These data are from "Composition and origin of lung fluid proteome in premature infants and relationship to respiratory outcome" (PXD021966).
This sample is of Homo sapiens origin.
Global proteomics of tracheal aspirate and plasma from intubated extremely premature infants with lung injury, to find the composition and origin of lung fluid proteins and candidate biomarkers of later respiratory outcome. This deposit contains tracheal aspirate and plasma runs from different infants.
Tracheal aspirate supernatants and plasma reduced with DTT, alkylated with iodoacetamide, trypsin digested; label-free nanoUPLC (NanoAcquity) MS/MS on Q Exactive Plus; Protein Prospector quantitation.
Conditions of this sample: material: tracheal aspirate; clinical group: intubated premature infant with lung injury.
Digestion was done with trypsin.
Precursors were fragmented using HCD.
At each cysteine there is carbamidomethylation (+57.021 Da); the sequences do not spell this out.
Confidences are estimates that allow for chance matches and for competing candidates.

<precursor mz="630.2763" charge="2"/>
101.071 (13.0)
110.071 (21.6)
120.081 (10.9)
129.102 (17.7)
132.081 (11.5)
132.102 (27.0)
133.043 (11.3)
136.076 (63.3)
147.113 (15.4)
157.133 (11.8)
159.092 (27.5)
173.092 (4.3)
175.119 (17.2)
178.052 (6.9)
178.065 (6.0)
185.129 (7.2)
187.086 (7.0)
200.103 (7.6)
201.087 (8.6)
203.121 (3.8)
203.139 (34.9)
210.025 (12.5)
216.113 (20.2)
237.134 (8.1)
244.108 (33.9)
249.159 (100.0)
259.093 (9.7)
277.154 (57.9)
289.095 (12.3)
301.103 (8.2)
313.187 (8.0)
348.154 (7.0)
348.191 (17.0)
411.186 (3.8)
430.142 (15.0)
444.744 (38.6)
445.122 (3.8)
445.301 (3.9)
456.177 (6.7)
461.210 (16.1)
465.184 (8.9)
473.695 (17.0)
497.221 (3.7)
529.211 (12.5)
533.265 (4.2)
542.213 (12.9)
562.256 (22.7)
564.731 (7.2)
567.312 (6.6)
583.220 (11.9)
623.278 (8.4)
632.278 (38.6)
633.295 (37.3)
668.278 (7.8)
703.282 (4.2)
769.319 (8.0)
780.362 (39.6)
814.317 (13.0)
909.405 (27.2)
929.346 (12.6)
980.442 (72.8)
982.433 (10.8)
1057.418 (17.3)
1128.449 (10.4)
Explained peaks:
Q immonium 101.071
H immonium 110.071
y(1) 132.102
C(cam) immonium 133.043
W immonium 159.092
y(2)-H2O 185.129
y(2) 203.139
a(2) 216.113
b(2) 244.108
y(3)-H2O 313.187
b(8)-H2O^2+ 456.177
b(8)^2+ 465.184
b(9)^2+ 529.211
b(10)^2+ 564.731
b(6) 668.278
b(7) 769.319
b(8) 929.346
b(9) 1057.418
b(10) 1128.449
Best candidate: GWDAHTTCQAL
Match probability: 0.99
Monoisotopic mass: 1258.5401 Da
Bond coverage: 6 of 10
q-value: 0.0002
Protein: Pulmonary surfactant-associated protein B (SFTPB, P07988)
Location: 353-363
Protein's organism: Homo sapiens
Peptide ends: one end was not made by the enzyme
Order not fixed by the main ion series: G1-W2, D3-T6